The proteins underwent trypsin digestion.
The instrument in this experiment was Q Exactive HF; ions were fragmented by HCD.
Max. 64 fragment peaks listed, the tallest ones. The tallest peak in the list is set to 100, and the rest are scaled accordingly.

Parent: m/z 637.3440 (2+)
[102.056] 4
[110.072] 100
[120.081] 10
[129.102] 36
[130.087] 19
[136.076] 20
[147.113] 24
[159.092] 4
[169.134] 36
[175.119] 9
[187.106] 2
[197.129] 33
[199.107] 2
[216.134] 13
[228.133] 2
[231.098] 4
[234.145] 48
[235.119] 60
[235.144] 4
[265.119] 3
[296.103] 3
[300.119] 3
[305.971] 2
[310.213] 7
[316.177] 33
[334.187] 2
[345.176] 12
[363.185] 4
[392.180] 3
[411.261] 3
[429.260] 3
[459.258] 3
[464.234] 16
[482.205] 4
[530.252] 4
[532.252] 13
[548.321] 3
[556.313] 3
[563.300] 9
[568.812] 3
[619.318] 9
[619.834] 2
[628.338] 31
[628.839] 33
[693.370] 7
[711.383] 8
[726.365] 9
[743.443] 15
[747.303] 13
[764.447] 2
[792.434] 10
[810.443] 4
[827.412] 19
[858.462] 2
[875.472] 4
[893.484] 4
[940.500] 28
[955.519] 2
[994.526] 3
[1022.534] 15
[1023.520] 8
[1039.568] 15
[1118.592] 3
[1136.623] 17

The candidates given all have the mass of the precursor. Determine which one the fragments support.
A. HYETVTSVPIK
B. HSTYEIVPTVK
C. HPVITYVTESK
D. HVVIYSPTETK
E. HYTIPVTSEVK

The answer is HPVITYVTESK, option C.

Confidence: 99%
Fragment assignments: 147.113 y1; 234.145 y2; 363.185 y3; 464.234 y4; 563.300 y5; 726.365 y6; 827.412 y7; 940.500 y8; 1039.568 y9; 1136.623 y10; 568.812 y10++; 235.119 b2; 334.187 b3; 548.321 b5; 711.383 b6; 810.443 b7; 129.102 y1-H2O; 130.087 y1-NH3; 216.134 y2-H2O; 345.176 y3-H2O; 1118.592 y10-H2O; 316.177 b3-H2O; 429.260 b4-H2O; 693.370 b6-H2O; 792.434 b7-H2O; 893.484 b8-H2O; 1022.534 b9-H2O; 628.338 p-H2O++; 628.839 p-NH3++; 169.134 internal PV-CO; 197.129 internal PV; 231.098 internal TE; 265.119 internal TY; 310.213 internal PVI; 411.261 internal PVIT; 102.056 imm. E; 110.072 imm. H; 136.076 imm. Y